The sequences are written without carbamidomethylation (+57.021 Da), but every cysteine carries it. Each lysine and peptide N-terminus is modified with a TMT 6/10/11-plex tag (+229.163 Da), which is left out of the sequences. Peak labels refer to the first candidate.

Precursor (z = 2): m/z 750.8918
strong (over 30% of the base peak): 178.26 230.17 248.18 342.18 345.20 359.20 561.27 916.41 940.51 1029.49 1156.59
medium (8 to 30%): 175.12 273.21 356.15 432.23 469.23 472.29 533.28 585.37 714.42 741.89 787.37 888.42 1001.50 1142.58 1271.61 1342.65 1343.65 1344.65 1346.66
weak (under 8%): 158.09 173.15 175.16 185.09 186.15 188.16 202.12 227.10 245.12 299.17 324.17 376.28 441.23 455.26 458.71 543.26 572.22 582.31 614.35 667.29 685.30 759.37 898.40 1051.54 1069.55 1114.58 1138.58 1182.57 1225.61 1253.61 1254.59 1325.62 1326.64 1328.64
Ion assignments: y1 175.12, y3 359.20, y4 472.29, y5 585.37, y6 714.42, y8 940.51, y9 1069.55, y10 1156.59, b1 345.20, b2 432.23, b3 561.27, b5 787.37, b6 916.41, b7 1029.49, b8 1142.58, y1-NH3 158.09, y2-NH3 245.12, y3-NH3 342.18, y4-NH3 455.26, y9-H2O 1051.54, y10-H2O 1138.58, b3-H2O 543.26, b6-H2O 898.40, a3 533.28, a5 759.37, a6 888.42, a7 1001.50, a8 1114.58, prec-H2O++ 741.89, internal PS 185.09, internal EP 227.10, internal EPE 356.15, internal PEEI 469.23, internal PEEII 582.31, cleaved tag 230.17
Ranking:
  N(deam)SEPEEIIPSR - 0.99
PTMs: deamidation on N1
Chemical formula: C61[13C]4H106N15[15N]O24
Calculated mass: 1499.7670 Da
Precursor neutral mass: 1499.769 Da
Order taken from the database: P4-E5, P9-S10

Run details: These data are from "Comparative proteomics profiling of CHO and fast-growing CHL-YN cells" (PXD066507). Sample source (organism): Cricetulus griseus. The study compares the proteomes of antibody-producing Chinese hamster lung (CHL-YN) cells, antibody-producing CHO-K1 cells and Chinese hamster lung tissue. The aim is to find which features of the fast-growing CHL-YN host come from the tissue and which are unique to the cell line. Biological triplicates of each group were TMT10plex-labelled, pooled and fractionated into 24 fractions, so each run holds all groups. Protein cleavage by trypsin. The fragmentation method was HCD, and the measurements were made on Orbitrap Fusion Lumos.